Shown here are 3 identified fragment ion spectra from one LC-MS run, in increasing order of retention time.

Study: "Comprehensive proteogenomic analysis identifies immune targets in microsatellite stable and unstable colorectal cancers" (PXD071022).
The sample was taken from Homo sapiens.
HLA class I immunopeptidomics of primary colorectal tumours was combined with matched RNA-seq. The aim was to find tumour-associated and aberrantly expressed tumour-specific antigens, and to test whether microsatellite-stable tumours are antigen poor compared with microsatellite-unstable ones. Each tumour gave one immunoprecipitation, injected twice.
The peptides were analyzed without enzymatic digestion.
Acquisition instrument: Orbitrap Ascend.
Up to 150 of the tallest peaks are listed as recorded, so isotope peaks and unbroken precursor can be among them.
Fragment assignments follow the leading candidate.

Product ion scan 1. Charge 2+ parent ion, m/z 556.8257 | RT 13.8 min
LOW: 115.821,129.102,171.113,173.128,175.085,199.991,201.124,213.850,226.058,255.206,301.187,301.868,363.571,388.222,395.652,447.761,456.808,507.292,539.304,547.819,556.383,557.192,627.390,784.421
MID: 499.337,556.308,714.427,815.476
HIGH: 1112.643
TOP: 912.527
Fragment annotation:
  499.337 y4
  627.390 y5
  714.427 y6
  815.476 y7
  912.527 y8
  507.292 y9++
  201.124 b2
  129.102 y1-H2O
  447.761 y8-H2O++
  173.128 a2
  547.819 p-H2O++
  1112.643 p
Best match: VTPTSQPVRK, 99%
Mods: none
Theoretical neutral mass: 1111.6350 Da
Cleavages seen: 6 of 9
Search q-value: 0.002
Residues whose order the peaks leave open: P7-K10

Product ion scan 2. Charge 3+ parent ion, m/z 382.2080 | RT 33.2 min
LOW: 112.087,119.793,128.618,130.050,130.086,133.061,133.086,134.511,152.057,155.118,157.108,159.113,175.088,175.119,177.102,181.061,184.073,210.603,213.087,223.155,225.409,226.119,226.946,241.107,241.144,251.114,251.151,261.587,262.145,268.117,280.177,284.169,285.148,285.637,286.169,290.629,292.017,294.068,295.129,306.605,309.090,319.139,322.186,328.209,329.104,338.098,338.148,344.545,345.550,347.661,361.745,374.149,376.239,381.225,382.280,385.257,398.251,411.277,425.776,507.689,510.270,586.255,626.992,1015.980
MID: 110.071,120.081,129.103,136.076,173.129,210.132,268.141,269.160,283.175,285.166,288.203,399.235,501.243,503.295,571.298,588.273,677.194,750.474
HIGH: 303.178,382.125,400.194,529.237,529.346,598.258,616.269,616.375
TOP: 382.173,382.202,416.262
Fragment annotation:
  288.203 y2
  416.262 y3
  529.346 y4
  616.375 y5
  285.166 b2
  400.194 b3
  529.237 b4
  616.269 b5
  398.251 y3-H2O
  399.235 y3-NH3
  268.141 b2-NH3
  598.258 b5-H2O
  501.243 a4
  588.273 a5
  112.087 imm R-NH3
  286.169 b2 M+1
Best match: RQDESIQRI, 99%
Mods: none
Theoretical neutral mass: 1143.5996 Da
Cleavages seen: 6 of 8
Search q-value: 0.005
Residues whose order the peaks leave open: R1-Q2, R8-I9

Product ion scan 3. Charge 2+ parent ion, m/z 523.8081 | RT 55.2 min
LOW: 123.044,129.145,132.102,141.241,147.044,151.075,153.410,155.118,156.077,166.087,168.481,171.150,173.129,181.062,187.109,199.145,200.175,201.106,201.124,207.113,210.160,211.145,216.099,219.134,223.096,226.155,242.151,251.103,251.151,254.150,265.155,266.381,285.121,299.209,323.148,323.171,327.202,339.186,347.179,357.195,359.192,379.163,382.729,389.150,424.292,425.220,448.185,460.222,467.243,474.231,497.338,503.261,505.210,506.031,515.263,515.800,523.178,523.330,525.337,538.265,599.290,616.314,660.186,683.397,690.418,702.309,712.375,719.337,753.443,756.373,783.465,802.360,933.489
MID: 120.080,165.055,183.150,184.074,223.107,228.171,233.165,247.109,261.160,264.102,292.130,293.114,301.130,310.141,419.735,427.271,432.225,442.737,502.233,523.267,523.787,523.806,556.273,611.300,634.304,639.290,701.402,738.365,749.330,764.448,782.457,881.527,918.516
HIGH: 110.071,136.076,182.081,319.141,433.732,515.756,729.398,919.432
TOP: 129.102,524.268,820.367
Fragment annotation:
  166.087 y1
  265.155 y2
  690.418 y6
  918.516 y8
  226.155 b2
  357.195 b3
  683.397 b6
  782.457 b7
  881.527 b8
  339.186 b3-H2O
  538.265 b5-NH3
  764.448 b7-H2O
  382.729 b7-H2O++
  523.806 p++
  120.080 imm F
  783.465 b7 M+1
Best match: KPMPTKVVF, 90%
Mods: none
Theoretical neutral mass: 1045.5994 Da
Cleavages seen: 6 of 8
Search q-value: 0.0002
Residues whose order the peaks leave open: P4-K6
Probable second peptide in the scan: KVADMALHY [z=2] - y1 182.081, b2 228.171, b3 299.209, y2 319.141, y3 432.225, y4 503.261, b6 616.314, y5 634.304, b7 729.398, y6 749.330, y7 820.367, y8 919.432